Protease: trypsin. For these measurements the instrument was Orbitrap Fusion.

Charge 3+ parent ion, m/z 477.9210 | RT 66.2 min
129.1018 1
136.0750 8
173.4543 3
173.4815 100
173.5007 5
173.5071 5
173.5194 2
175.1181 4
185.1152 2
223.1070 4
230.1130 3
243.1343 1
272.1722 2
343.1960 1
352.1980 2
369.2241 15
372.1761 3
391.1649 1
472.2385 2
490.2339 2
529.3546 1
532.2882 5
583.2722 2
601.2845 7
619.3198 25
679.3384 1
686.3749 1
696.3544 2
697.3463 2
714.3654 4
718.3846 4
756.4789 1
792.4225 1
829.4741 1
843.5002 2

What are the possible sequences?
TQLEEIVSYPPR - firm

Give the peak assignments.
m/z 136.08: imm(Y)
m/z 175.12: y1
m/z 185.12: y3++
m/z 230.11: b2
m/z 272.17: y2
m/z 343.20: b3
m/z 352.20: y3-NH3
m/z 369.22: y3
m/z 372.18: internal LEE
m/z 472.24: b4
m/z 532.29: y4
m/z 583.27: b5-H2O
m/z 601.28: b5
m/z 619.32: y5
m/z 686.37: a6
m/z 696.35: b6-H2O
m/z 697.35: b6-NH3
m/z 714.37: b6
m/z 718.38: y6

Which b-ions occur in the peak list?
b2, b3, b4, b5 and b6.

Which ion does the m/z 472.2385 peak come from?
The peak at m/z 472.2385 belongs to b4, i.e. the first 4 residues (TQLE), charge 1+.